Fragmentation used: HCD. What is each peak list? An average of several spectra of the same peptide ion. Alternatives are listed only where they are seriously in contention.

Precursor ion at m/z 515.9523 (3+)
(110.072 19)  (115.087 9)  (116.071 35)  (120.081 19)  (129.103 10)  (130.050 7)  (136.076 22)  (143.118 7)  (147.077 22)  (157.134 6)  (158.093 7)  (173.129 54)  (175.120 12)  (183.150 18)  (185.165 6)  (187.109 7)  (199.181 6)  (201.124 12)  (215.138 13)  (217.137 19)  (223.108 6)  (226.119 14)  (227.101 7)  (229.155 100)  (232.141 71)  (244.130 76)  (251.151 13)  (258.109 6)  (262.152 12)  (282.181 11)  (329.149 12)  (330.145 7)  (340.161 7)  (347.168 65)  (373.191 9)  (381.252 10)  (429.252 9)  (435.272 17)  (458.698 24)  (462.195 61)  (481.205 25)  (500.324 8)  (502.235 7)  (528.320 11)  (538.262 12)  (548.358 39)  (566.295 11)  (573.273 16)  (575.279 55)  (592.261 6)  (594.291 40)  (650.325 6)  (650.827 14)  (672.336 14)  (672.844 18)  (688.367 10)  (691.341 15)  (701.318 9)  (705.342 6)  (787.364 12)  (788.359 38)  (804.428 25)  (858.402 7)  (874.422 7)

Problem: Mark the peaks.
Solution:
  110.072 imm H
  120.081 imm F
  136.076 imm Y
  158.093 y1-NH3
  175.120 y1
  251.151 b2
  262.152 y2
  435.272 b4
  538.262 y4
  548.358 b5
  788.359 y6

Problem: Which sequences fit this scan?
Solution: HLLALPISYFESR - near certain

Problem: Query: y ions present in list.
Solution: y1, y2, y4 and y6.

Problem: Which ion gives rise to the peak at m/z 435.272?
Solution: Assignment for m/z 435.272: b4, i.e. the first 4 residues (HLLA), charge 1+.

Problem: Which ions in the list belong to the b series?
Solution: b2, b4 and b5.